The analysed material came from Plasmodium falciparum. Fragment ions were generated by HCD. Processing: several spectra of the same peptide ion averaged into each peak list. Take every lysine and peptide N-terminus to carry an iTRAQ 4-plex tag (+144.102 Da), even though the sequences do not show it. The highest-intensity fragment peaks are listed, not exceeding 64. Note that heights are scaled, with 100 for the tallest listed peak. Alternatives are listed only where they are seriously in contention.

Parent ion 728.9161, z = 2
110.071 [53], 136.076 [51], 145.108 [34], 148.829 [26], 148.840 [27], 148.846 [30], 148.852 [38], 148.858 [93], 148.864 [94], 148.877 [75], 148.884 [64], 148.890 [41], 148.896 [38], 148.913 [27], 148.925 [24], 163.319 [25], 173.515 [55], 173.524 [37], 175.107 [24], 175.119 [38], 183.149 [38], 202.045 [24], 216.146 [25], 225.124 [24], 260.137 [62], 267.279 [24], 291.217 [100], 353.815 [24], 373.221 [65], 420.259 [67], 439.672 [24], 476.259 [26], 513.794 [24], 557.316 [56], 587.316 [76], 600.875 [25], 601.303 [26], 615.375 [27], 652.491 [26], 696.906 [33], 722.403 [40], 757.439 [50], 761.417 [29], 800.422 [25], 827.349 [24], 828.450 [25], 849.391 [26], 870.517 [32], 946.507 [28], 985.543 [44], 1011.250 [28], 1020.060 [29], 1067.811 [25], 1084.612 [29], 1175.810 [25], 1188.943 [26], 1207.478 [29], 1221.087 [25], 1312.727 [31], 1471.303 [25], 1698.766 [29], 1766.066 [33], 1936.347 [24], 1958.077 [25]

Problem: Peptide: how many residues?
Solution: Residue count: 10.

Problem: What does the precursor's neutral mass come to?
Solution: That works out to 1455.818 Da: (m/z − 1.00728) × 2.

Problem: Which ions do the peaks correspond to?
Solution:
- y1 +K, 291.217
- y2 +E, 420.259
- y3 +H, 557.316
- y5 +SI, 757.439
- y6 +I, 870.517
- y7 +D, 985.543
- y8 +V, 1084.612
- b1 +D, 260.137
- b2 +I, 373.221
- b4 +VD, 587.316
- imm. H, 110.071
- tag ion, 145.108

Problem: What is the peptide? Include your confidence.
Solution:
#1 DIVDISIHEK	confident, 99%

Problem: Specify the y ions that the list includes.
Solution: y1, y2, y3, y5, y6, y7 and y8.

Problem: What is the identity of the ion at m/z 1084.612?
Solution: The identity of the m/z 1084.612 peak is y8: the last 8 residues (VDISIHEK), charge 1+.

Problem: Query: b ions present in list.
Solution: b1, b2 and b4.